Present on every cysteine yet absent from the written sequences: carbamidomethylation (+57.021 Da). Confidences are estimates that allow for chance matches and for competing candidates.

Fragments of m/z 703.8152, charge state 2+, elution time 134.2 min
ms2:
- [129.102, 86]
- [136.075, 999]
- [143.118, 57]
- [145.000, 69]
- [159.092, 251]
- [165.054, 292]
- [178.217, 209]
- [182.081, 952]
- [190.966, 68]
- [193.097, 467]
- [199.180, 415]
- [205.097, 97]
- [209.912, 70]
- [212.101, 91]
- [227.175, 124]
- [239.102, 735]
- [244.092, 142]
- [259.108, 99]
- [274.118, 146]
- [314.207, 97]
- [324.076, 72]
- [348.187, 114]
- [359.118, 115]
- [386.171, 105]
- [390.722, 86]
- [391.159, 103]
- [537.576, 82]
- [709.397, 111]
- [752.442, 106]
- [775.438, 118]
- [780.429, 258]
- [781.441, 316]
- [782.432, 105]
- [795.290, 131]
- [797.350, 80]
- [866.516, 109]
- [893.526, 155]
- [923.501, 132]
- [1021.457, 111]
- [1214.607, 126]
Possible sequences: {"LISWYDNEFGY": "99%"}
Modified residues: none; Monoisotopic mass: 1405.6190 Da; Share of listed intensity explained: 55%; Bonds covered: 5 of 10; Taxon: Homo sapiens; Specificity: one end was not made by the enzyme; Order taken from the database: W4-E8
Labelled peaks:
ion	m/z
Imm-Y	136.075
y1	182.081
y2	239.102
a2	199.180
Imm-W	159.092
internal-SW	274.118
internal-NE	244.092
b2	227.175
internal-DNE	359.118
b8	1021.457
y3	386.171
internal-NEF	391.159
internal-FG	205.097
b3	314.207

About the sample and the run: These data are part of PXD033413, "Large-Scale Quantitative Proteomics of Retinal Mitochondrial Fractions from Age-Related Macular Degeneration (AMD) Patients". The material is from Homo sapiens. Conditions of this sample: material: retinal pigment epithelium, organelle-enriched fraction; clinical group: early AMD (Minnesota Grading System stage 2). The sample was digested using trypsin. Mass spectrometer: Orbitrap Fusion Lumos.